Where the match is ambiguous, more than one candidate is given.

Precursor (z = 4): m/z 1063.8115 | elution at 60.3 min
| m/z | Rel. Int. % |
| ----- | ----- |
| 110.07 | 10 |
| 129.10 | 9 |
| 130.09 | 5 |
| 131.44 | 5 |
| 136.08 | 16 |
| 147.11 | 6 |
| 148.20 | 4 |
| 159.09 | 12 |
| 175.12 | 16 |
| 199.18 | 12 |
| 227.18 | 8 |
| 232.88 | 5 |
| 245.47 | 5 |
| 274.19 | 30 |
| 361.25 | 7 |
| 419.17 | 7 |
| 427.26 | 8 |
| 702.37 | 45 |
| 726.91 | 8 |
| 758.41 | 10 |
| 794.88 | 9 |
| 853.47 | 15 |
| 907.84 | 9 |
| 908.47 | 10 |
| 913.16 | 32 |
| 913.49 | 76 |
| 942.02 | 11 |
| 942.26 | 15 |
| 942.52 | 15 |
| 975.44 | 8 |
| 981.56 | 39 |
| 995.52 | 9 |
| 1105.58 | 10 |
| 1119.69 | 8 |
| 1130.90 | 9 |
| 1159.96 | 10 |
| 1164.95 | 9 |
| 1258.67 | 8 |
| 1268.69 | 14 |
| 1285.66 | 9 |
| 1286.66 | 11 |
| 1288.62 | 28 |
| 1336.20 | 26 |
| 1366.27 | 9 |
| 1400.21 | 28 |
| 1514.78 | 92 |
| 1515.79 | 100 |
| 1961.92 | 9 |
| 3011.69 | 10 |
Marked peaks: 147.11 y1+ +K, 361.25 y3+ +TL, 853.47 y7+, 981.56 y8+ +K, 1268.69 y10+ +TW, 726.91 y12++ +IA, 913.16 y23+++, 227.18 b2+ +LI, 427.26 b4+ +AE, 1514.78 b13+, 1400.21 b24++, 129.10 y1-H2O+, 130.09 y1-NH3+, 199.18 a2+, 110.07 immonium H, 136.08 immonium Y, 159.09 immonium W, 913.49 y23+++ M+1, 1515.79 b13+ M+1
Top candidate: LIAEIAFQYRHGDPIPRVEYTAEEIATWKEVYTTLK selected as M+1 85%
PTMs: none; Elemental formula: C197H300N48O57; Bond coverage: 9 of 35; From protein: Tyrosine 3-monooxygenase (TH, P07101); Protein's organism: Homo sapiens; Measured neutral mass: 4251.217 Da (M+1 peak)

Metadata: The sample was sourced from Homo sapiens. Protein digestion was performed with trypsin. The data were collected using HCD fragmentation.